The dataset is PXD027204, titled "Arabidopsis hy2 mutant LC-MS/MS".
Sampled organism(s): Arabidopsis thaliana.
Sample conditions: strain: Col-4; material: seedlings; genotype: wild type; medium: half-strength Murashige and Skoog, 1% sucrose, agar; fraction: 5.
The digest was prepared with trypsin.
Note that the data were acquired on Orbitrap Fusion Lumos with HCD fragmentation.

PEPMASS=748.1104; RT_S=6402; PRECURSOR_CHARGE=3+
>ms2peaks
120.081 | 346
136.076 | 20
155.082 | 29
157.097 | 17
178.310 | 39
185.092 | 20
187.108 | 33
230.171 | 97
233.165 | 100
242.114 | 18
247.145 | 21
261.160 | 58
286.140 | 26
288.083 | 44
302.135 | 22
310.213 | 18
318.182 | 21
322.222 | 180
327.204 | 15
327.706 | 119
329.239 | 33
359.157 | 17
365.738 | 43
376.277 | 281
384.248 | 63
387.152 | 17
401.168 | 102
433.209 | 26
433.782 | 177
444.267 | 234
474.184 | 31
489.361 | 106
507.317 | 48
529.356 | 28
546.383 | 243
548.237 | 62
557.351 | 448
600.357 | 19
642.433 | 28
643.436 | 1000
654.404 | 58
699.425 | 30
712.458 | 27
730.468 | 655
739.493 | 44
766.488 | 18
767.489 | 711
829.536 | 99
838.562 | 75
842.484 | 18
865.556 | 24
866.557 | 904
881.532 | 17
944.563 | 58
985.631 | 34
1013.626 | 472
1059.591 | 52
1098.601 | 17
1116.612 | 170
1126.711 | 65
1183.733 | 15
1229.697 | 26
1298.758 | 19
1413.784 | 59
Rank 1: (tmt)-VDIPLVFIGDDVSPGLK(tmt)
Estimated probability: 0.99
Molecular formula: C99[13C]8H174N20[15N]2O29
Calculated monoisotopic mass: 2241.3026 Da
Mass error: +3.0 ppm
Intensity explained: 91%
Measured neutral mass: 2241.309 Da
Order not fixed by the main ion series: none
Ion assignments: 376.277 [y1], 489.361 [y2], 546.383 [y3], 643.436 [y4], 322.222 [y4 2+], 730.468 [y5], 365.738 [y5 2+], 829.536 [y6], 944.563 [y7], 1059.591 [y8], 1116.612 [y9], 1229.697 [y10], 600.357 [y15 3+], 329.239 [b1], 444.267 [b2], 557.351 [b3], 654.404 [b4], 767.489 [b5], 866.557 [b6], 1013.626 [b7], 1126.711 [b8], 1183.733 [b9], 1298.758 [b10], 1413.784 [b11], 712.458 [y5-H2O], 1098.601 [y9-H2O], 529.356 [a3], 739.493 [a5], 838.562 [a6], 985.631 [a7], 155.082 [int PG], 157.097 [int SP-CO], 185.092 [int SP], 187.108 [int VS], 233.165 [int FI-CO], 242.114 [int SPG], 247.145 [int VF], 261.160 [int FI], 286.140 [int IGD], 288.083 [int GDD], 302.135 [int DVS], 310.213 [int PLV], 318.182 [int FIG], 387.152 [int GDDV], 401.168 [int IGDD], 433.209 [int FIGD], 120.081 [imm. F], 230.171 [intact tag]